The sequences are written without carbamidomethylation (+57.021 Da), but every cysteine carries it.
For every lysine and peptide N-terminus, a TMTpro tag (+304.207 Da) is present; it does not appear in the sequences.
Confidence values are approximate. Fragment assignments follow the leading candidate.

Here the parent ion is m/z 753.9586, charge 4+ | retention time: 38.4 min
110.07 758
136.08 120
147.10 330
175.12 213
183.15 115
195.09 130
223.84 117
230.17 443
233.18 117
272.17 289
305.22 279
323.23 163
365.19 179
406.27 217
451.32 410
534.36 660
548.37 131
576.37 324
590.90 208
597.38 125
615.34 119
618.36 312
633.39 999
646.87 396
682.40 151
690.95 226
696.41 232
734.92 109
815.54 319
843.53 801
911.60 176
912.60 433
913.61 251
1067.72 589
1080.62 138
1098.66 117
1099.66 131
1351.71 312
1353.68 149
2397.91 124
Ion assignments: 451.32 y1; 1067.72 y4; 534.36 y4++; 590.90 y5++; 690.95 y7++; 406.27 b1; 576.37 b3; 633.39 b4; 843.53 b6; 1098.66 b9; 618.36 b10++; 646.87 b11++; 696.41 b12++; 548.37 a3; 815.54 a6; 195.09 int HG; 110.07 imm(H); 305.22 cleaved tag
Putative peptide: TGLGPLPGTHGVLQAEIPSKK
Est. probability: 0.99
Alternatives: n/a
Molecular formula: C118[13C]21H233N29[15N]6O37
Residues whose order the peaks leave open: G2-L3, P5-L6, P7-T9, L13-Q14, A15-E16, P18-K20

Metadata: In terms of species, the sample is from Mus musculus. The sample: material: medial prefrontal cortex. The digestion used trypsin. Instrument of acquisition: Orbitrap Fusion Lumos.